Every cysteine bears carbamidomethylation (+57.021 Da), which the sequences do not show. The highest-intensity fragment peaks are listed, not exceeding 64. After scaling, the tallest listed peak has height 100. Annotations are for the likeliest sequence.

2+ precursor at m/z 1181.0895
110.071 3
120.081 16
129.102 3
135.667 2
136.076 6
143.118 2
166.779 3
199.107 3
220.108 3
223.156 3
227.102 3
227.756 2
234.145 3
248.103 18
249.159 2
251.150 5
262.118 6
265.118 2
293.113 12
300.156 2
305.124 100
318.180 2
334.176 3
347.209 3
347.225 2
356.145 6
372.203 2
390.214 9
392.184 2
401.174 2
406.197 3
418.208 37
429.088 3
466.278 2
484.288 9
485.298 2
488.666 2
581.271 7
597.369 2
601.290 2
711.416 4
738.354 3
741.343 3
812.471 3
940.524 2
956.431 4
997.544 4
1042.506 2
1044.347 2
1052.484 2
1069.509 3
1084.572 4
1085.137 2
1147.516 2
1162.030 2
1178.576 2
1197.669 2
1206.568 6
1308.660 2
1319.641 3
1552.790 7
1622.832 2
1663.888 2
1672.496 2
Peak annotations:
110.071  immonium H
120.081  immonium F
129.102  y1-H2O
136.076  immonium Y
199.107  PE-CO internal
220.108  a2
223.156  IH-CO internal
227.102  PE internal
234.145  y2
248.103  b2
251.150  IH internal
265.118  YE-CO internal
293.113  YE internal
305.124  b3
318.180  FGI internal
334.176  GIY internal
347.225  y3
356.145  PEE internal
390.214  a4
392.184  YEV internal
406.197  IYE internal
418.208  b4
466.278  y4-H2O
484.288  y4
581.271  b5
597.369  y5
711.416  y6
812.471  y7
940.524  y8
997.544  y9
1084.572  y10
1197.669  y11
1552.790  y14
Top hit: (carb)-GFGIYEVPEELSGQTNIHLSK
Match confidence: confident
Could also be: none found
Modified residues: carbamylation on the N-terminus | Chemical formula: C105H161N27O35 | Bonds covered: 15 of 20 | Organism: Homo sapiens | Residues the ladder does not order: G1-F2, E6-V7, P8-E10, S20-K21

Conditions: Sample from Homo sapiens. Conditions of this sample: clinical group: histologically normal; time: adult; material: CD4+ T cells; extract: basic reversed-phase peptide fractionation; method: basic reversed-phase fractionation, LTQ Orbitrap Velos; fraction: 12. Fragmentation was done with HCD.